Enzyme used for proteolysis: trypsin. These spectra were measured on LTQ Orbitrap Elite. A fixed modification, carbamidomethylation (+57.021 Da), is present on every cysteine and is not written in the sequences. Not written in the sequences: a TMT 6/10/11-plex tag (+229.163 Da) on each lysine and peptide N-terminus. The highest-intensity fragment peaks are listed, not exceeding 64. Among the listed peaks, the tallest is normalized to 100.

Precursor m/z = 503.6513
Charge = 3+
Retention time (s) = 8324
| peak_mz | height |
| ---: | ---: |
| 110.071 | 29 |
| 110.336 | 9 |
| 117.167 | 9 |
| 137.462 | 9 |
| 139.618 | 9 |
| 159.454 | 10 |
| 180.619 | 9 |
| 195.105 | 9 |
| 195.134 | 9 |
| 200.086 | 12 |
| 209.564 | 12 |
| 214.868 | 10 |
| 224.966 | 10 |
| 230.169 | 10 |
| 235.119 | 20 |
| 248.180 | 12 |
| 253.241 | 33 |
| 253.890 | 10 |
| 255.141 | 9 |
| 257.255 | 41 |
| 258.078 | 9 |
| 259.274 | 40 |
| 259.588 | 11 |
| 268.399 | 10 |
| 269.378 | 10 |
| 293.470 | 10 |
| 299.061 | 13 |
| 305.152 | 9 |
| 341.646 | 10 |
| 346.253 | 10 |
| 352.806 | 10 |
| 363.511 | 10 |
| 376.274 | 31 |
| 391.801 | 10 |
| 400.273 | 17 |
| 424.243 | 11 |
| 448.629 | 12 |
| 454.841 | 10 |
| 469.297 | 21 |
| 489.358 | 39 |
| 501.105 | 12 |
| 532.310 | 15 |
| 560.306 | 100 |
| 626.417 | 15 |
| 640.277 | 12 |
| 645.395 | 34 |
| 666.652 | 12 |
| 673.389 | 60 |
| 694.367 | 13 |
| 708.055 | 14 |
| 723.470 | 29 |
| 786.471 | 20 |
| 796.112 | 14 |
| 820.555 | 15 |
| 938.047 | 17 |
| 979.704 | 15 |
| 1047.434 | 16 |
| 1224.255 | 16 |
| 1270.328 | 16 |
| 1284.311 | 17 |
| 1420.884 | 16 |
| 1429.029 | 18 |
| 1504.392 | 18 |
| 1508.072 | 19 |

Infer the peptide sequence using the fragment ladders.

Since the precursor at m/z 503.6513 has charge 3+, its neutral mass is 1507.932 Da.

The y-ion series, read from the C-terminus, with a start of 19.018 (water plus a proton):
y1 376.274: +357.256 = K(+229.16)
y2 489.358: +113.084 = L/I
y3 626.417: +137.059 = H
y4 723.470: +97.053 = P
How far from the last y ion to MH+? 785.47 = an open gap

Start at 1.007 (a proton) and follow the b series from the N-terminus:
b2 400.273: +399.266 = maybe A + V, or G + L/I, after taking off the terminal +229.16; order not shown
b3 560.306: +160.033 = C(+57.02)
b4 673.389: +113.083 = L/I
b5 786.471: +113.082 = L/I

These singly charged ions give only part of the sequence: [399.266 Da]CLLPHLK. L = Leu or Ile.

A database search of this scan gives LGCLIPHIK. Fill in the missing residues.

399.266 Da is (tmt)-LG, whose residues add up to 399.268.
Calculated mass 1507.931 Da; observed 1507.932 Da.

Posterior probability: 99%
Ions assigned:
| m/z | ion |
|---|---|
| 110.071 | immonium H |
| 230.169 | tag ion |
| 376.274 | y1 |
| 400.273 | b2 |
| 489.358 | y2 |
| 532.310 | a3 |
| 560.306 | b3 |
| 626.417 | y3 |
| 645.395 | a4 |
| 673.389 | b4 |
| 723.470 | y4 |
| 786.471 | b5 |